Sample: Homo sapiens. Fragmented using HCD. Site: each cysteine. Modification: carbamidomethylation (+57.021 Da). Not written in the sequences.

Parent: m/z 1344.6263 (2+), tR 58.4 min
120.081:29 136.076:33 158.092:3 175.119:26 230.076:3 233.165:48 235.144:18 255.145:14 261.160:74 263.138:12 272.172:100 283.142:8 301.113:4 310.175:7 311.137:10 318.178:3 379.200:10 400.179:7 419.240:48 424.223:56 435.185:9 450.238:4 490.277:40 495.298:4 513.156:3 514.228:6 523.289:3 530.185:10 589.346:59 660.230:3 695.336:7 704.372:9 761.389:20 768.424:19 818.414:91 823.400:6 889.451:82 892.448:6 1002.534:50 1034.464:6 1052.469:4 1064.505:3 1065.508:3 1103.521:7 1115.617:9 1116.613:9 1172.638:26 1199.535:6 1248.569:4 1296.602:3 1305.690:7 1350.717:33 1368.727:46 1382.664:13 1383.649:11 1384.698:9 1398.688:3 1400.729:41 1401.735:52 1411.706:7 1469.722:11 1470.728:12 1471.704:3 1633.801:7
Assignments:
272.172: y(2)+
818.414: y(8)+
889.451: y(9)+
589.346: y(5)+
424.223: a(3)+
1401.735: y(14)+ isotope
1002.534: y(10)+
419.240: y(3)+
1400.729: y(14)+
490.277: y(4)+
136.076: Y immonium
120.081: F immonium
1172.638: y(12)+
175.119: y(1)+
761.389: y(7)+
235.144: int. YV-CO
255.145: y(2)-NH3+
263.138: int. YV
704.372: y(6)+
435.185: int. YVGD
1116.613: y(11)+ isotope
1115.617: y(11)+
301.113: int. AND
230.076: int. ND
158.092: y(1)-NH3+
318.178: int. VAF
Hits: {"[Acetyl]-FYVGDGANDFCPMGLLAGGDVAFPR": 0.90}
Theoretical neutral mass: 2687.2148 Da
Mass error: +8.6 ppm
Bond coverage: 13 of 24
Residues the ladder does not order: F1-C11, P12-M13